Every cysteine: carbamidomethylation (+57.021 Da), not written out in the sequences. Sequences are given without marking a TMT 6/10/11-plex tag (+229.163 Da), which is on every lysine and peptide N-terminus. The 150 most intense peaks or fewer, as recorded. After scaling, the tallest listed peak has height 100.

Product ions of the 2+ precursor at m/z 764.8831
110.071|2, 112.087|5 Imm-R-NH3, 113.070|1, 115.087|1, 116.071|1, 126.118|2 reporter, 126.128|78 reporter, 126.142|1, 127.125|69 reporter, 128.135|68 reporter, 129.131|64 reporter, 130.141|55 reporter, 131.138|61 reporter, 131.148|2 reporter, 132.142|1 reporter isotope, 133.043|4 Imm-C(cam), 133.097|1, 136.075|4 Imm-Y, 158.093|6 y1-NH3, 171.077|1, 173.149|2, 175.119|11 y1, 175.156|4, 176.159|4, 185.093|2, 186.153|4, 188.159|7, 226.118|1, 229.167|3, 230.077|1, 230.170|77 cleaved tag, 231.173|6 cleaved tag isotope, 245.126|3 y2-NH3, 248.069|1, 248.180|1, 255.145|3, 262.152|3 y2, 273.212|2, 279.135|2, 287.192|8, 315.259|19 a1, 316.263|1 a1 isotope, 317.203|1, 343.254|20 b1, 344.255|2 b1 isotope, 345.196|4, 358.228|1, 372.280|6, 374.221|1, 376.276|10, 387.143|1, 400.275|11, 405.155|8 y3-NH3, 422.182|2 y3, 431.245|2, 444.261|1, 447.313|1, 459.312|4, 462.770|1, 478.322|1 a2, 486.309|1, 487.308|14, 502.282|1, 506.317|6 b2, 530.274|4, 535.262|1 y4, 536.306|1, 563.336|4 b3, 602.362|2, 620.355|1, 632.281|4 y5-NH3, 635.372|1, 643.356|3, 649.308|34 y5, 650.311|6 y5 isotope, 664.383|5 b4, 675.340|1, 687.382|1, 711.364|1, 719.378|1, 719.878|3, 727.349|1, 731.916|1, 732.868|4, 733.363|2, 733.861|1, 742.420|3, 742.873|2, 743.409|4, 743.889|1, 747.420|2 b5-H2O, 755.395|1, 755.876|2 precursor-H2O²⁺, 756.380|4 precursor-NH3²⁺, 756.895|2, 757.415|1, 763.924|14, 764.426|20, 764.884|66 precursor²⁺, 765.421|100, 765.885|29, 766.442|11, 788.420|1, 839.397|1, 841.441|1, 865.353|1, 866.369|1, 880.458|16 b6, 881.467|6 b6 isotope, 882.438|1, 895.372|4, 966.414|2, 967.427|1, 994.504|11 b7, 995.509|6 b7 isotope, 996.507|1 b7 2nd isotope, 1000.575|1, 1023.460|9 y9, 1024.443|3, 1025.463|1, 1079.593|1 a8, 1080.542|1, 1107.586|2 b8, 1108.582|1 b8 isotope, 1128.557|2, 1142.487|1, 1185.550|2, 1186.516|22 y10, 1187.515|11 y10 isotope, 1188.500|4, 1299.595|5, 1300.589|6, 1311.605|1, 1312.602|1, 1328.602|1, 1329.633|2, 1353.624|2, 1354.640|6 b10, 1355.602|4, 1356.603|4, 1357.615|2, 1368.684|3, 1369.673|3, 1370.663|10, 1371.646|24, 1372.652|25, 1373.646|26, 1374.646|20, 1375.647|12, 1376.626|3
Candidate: IYGTTDNLCSR
Confidence: very high
Mods: only the fixed ones
Monoisotopic mass: 1527.7554 Da
Mass error: -2.5 ppm
Bond coverage: 9 of 10
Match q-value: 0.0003
Taxon: Homo sapiens
Order not shown by the fragments: T5-D6

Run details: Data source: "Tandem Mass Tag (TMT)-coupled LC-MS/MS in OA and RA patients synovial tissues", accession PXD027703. This sample is of Homo sapiens origin. Recorded for this sample: run type: fraction series; material: synovial tissue; mixed groups: rheumatoid arthritis pools and osteoarthritis pools; extract: high pH reversed-phase peptide fraction. The protease used was trypsin. Instrument: Q Exactive (fragmentation by HCD).